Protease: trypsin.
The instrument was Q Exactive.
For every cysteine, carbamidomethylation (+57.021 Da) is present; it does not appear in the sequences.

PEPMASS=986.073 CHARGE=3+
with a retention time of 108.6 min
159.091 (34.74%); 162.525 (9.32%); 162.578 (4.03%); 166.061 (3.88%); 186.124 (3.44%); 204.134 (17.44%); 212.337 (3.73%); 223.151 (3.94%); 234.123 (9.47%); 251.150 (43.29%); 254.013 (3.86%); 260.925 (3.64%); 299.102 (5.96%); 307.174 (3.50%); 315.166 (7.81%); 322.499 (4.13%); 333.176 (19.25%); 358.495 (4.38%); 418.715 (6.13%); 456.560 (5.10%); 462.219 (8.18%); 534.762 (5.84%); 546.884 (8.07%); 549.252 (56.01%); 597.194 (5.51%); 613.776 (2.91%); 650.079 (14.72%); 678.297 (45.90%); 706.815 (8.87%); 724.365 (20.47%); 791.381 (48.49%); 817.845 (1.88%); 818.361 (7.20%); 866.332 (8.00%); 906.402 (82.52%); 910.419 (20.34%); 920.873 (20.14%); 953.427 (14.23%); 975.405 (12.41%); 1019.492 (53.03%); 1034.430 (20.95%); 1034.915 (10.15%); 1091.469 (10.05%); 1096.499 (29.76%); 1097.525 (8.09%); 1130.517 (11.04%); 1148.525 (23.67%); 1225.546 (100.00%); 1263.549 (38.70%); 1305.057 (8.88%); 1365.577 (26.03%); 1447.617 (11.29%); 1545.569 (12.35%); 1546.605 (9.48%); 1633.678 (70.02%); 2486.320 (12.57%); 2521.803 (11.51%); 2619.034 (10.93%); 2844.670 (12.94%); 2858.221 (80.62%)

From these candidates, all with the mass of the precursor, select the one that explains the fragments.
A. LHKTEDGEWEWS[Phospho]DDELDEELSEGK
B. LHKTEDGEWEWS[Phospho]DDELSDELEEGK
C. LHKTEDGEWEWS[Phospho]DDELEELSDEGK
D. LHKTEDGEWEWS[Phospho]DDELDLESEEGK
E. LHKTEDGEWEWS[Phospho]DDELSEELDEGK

D
Matches (b and y ions) = 14 for A, 14 for B, 13 for C, 17 for D and 13 for E.

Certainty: very high, 99%
Assigned peaks: 159.091 imm(W) | 186.124 y2-H2O | 204.134 y2 | 223.151 a2 | 251.150 b2 | 315.166 y3-H2O | 333.176 y3 | 462.219 y4 | 549.252 y5 | 678.297 y6 | 724.365 b6 | 791.381 y7 | 866.332 y14²⁺ | 906.402 y8 | 910.419 b8 | 953.427 prec-H3PO4³⁺ | 1019.492 y9 | 1034.430 b17-H3PO4²⁺ | 1096.499 b9 | 1130.517 y10-H2O | 1148.525 y10 | 1225.546 b10 | 1263.549 y11 | 1447.617 y13-H3PO4 | 1545.569 y13 | 1633.678 y14-H3PO4